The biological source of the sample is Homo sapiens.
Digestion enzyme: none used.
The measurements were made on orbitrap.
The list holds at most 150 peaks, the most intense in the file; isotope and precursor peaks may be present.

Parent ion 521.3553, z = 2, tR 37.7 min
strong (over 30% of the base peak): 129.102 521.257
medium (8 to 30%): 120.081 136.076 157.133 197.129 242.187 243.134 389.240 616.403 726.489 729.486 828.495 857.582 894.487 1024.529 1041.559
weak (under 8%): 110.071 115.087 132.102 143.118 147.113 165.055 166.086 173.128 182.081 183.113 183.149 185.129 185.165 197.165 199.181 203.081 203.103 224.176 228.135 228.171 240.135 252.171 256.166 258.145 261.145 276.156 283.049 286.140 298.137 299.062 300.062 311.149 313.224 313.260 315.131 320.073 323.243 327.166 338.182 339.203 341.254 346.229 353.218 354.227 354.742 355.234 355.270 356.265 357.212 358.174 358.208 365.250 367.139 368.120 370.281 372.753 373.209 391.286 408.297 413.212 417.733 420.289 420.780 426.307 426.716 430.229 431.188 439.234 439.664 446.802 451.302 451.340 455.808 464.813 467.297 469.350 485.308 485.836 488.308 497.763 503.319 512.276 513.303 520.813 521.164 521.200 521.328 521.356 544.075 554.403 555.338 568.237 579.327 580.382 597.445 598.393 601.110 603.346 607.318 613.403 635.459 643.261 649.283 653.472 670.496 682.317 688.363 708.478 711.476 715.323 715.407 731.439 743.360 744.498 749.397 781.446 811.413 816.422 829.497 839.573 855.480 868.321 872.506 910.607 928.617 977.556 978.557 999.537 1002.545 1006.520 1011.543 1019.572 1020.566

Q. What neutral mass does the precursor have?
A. 1040.696 Da, where the mass equals 2 times (m/z − 1.00728).

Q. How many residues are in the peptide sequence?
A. Length: 9 residues.

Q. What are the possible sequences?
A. ALKIKVKEI [high, 99%]

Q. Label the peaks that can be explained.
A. 132.102 y1, 261.145 y2, 389.240 y3, 488.308 y4, 616.403 y5, 729.486 y6, 365.250 y6^2+, 857.582 y7, 485.836 y8^2+, 185.129 b2, 313.224 b3, 426.307 b4, 554.403 b5, 653.472 b6, 391.286 b7^2+, 910.607 b8, 455.808 b8^2+, 243.134 y2-H2O, 598.393 y5-H2O, 711.476 y6-H2O, 839.573 y7-H2O, 420.289 y7-H2O^2+, 420.780 y7-NH3^2+, 408.297 b4-H2O, 635.459 b6-H2O, 446.802 b8-H2O^2+, 157.133 a2, 521.356 precursor^2+, 339.203 int. VKE-H2O, 341.254 int. IKV, 355.270 int. LKI, 356.265 int. KVK, 357.212 int. VKE, 370.281 int. KIK, 469.350 int. KIKV, 485.308 int. KVKE

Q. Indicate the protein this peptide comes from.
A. Secreted frizzled-related protein 2 (SFRP2, Q96HF1), residues 195 to 203.

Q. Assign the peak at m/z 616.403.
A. m/z 616.403: y5, the last 5 residues (KVKEI), charge 1+.